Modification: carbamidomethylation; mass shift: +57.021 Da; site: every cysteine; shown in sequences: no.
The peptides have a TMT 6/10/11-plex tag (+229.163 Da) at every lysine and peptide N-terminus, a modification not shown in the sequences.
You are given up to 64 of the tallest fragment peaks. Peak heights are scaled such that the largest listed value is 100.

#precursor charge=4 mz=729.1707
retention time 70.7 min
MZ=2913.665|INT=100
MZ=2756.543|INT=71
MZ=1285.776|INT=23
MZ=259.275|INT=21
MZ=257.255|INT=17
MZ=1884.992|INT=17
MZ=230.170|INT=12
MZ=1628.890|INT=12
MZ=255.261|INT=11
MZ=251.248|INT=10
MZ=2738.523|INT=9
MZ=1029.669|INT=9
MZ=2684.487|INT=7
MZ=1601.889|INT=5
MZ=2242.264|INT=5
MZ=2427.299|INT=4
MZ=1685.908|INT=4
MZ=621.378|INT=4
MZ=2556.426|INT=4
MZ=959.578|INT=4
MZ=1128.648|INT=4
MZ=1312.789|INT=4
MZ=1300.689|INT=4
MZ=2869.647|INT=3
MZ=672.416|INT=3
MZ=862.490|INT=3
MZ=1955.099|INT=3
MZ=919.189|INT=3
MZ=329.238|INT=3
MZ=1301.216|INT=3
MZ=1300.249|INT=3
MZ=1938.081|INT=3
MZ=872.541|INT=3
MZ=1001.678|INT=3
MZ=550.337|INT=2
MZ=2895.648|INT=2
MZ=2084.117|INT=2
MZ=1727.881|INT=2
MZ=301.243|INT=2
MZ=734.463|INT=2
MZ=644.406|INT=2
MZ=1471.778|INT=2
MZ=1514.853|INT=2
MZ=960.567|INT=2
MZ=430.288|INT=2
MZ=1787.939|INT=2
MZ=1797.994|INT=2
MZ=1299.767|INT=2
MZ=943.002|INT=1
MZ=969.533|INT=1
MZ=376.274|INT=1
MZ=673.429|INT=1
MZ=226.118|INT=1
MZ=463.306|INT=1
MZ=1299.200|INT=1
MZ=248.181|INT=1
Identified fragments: y1+ +K at 376.274 | y2+ +S at 463.306 | y3+ +S at 550.337 | y4+ +A at 621.378 | y5+ +I at 734.463 | y7+ +PQ at 959.578 | y10+ +GLR at 1285.776 | y13+ +GGD at 1514.853 | y14+ +S at 1601.889 | y16+ +GE at 1787.939 | y17+ +P at 1884.992 | y17++ at 943.002 | y18+ +K at 2242.264 | y21+++ +TLQ[Deamidated] at 862.490 | b1+ +V at 329.238 | b2+ +T at 430.288 | b4+ +LQ[Deamidated] at 672.416 | b5+ +K at 1029.669 | b8+ +PGE at 1312.789 | b12+ at 1628.890 | b13+ +G at 1685.908 | b15+ +LR at 1955.099 | b15-NH3+ at 1938.081 | b15-NH3++ at 969.533 | a1+ at 301.243 | a5+ at 1001.678 | parent+ at 2913.665 | tag ion at 230.170
Top hit: VTLQ[Deamidated]KPGESGGDGLRPQIASSK
ID confidence: 98%
Modifications: deamidation on Q4
Precursor error: -0.1 ppm
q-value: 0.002
Protein: Mediator of RNA polymerase II transcription subunit 1 (Med1, Q925J9)
Position in protein: 1410-1431
Organism: Mus musculus
Neutral mass: 2912.654 Da
Order taken from the database: L3-Q4, G7-E8, G10-D12, L14-R15, P16-Q17

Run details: Sample species: Mus musculus. Sample details: material: small intestinal organoids. The proteins were cleaved with trypsin. Run on Orbitrap Exploris 480.